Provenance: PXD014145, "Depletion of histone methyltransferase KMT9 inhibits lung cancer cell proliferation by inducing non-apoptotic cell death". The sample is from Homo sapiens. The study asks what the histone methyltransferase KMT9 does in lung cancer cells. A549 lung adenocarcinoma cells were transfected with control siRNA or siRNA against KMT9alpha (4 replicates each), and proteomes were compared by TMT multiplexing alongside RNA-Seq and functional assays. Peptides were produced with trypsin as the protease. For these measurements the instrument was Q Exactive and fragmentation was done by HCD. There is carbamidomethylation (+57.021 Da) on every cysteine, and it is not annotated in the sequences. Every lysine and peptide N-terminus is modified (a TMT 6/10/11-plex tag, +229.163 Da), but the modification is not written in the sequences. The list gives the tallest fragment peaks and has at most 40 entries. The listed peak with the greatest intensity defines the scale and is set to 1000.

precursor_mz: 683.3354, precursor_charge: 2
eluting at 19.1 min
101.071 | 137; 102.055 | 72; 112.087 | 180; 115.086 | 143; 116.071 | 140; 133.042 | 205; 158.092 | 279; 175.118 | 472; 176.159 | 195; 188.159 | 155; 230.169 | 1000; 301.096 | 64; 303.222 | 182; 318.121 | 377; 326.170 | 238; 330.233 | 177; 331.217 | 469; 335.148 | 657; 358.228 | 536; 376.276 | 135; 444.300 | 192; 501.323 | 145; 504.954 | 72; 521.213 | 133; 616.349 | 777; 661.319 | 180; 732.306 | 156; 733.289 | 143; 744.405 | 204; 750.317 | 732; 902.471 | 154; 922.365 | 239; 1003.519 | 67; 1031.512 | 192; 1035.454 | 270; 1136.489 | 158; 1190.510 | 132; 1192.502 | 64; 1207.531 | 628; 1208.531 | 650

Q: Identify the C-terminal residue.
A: Arginine (R).

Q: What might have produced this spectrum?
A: TLGDQTGECR
Certainty: secure

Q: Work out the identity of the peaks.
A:
| m/z | ion |
|---|---|
| 230.169 | intact tag |
| 616.349 | b4 |
| 750.317 | y6 |
| 335.148 | y2 |
| 175.118 | y1 |
| 331.217 | b1 |
| 318.121 | y2-NH3 |
| 158.092 | y1-NH3 |
| 1035.454 | y9 |
| 922.365 | y8 |
| 133.042 | imm. C(cam) |
| 744.405 | b5 |
| 444.300 | b2 |
| 1031.512 | b8 |
| 303.222 | a1 |
| 112.087 | imm. R-NH3 |
| 732.306 | y6-H2O |
| 902.471 | b7 |
| 501.323 | b3 |
| 733.289 | y6-NH3 |
| 101.071 | imm. Q |
| 521.213 | y4 |
| 102.055 | imm. E |
| 1003.519 | a8 |

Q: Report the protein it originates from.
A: Tetratricopeptide repeat protein 28 (TTC28, Q96AY4), residues 266 to 275.

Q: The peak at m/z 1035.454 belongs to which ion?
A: Peak m/z 1035.454 -> y9: the last 9 residues (LGDQTGECR), charge 1+.

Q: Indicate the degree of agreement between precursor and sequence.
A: Error +0.4 ppm vs. calculated m/z 683.3351.